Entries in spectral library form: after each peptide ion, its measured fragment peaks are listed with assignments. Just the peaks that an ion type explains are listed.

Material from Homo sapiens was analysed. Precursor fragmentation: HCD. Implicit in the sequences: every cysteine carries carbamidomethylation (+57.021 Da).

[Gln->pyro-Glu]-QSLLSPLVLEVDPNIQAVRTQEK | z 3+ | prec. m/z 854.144
173.129 6 internal SL-28
183.114 18 internal SL-18
183.150 34 internal PL-28
185.093 7 internal SP
185.166 8 internal LV-28
201.124 27 internal SL
211.145 56 internal PL
212.104 8 internal PN
213.161 10 internal LV
243.135 13 internal LE
284.162 5 a3
294.146 11 b3-18
298.178 19 internal LSP
310.214 43 internal PLV
312.157 21 b3
314.209 9 internal SLL
342.204 9 internal VLE
397.247 43 a4
423.300 10 internal PLVL
425.242 34 b4
457.231 6 internal LEVD
484.279 6 a5
494.264 31 b5-18
505.265 6 y4
512.274 61 b5
552.343 18 internal PLVLE
591.318 11 b6-18
633.851 5 y11-17(2+)
642.360 82 y11(2+)
651.413 6 internal PLVLEV
661.366 13 y5
699.875 17 y12(2+)
722.412 11 b7
749.409 21 y13(2+)
749.910 21 y13(2+)+i
760.438 6 y6
813.930 33 y14(2+)
831.472 10 y7
870.473 67 y15(2+)
870.973 87 y15(2+)+i
920.006 29 y16(2+)
920.508 42 y16(2+)+i
959.533 17 y8
976.550 6 y17(2+)
977.050 8 y17(2+)+i
1025.079 60 y18(2+)
1025.577 100 y18(2+)+i
1068.596 14 y19(2+)
1069.093 26 y19(2+)+i
1283.713 47 y11
1398.743 12 y12
1497.801 5 y13
1498.815 6 y13+i
Match probability: 0.99

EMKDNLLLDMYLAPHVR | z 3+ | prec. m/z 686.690
110.071 4 immonium H
136.076 38 immonium Y
175.119 17 y1
199.181 5 internal LL-28
206.127 4 y3(2+)
227.175 5 internal LL
229.118 11 internal LD
233.096 5 a2
235.120 9 internal PH
247.075 5 internal DM
249.160 5 internal YL-28
254.653 19 y4(2+)
274.187 5 y2
277.155 5 internal YL
290.172 7 y5(2+)
342.202 6 internal LLD
394.219 4 y3-17
410.139 5 internal DMY
411.246 7 y3
413.711 6 b7-18(2+)
456.245 4 internal DNLL
471.254 4 internal KDNL
486.202 5 b4-18
491.274 8 y4-17
508.300 100 y4
536.773 9 b9(2+)
579.337 75 y5
600.248 5 b5-18
692.421 78 y6
713.330 20 b6-18
731.341 15 b6
826.411 17 b7-18
827.399 6 b7-17
844.429 11 b7
855.483 48 y7
957.501 5 b8
986.526 16 y8
1054.532 10 b9-18
1072.534 18 b9
1101.553 27 y9
1203.571 8 b10
1214.632 12 y10
Match probability: 0.99

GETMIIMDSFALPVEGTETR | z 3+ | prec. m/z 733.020
120.081 13 immonium F
159.076 3 a2
169.134 16 internal PV-28
175.119 5 y1
187.072 6 b2
197.129 10 internal PV
217.137 3 internal MI-28
233.095 4 internal TM
245.131 2 internal MI
270.109 6 b3-18
276.167 11 y2
288.119 11 b3
306.145 3 internal SFA
326.170 4 internal PVE
346.179 3 internal TMI
401.149 3 b4-18
419.160 4 b4
421.169 5 internal DSFA
435.719 2 y8-18(2+)
444.725 25 y8(2+)
501.266 3 y9(2+)
504.250 3 a5
506.258 3 y4
514.229 4 b5-18
532.246 7 b5
563.280 23 y5
627.317 3 b6-18
645.327 3 b6
674.309 3 y6-18
692.321 28 y6
791.389 14 y7
870.429 3 y8-18
888.443 100 y8
1001.529 10 y9
1072.568 8 y10
1107.495 2 b10-18
1196.527 3 b11
1219.636 2 y11
Match probability: 0.99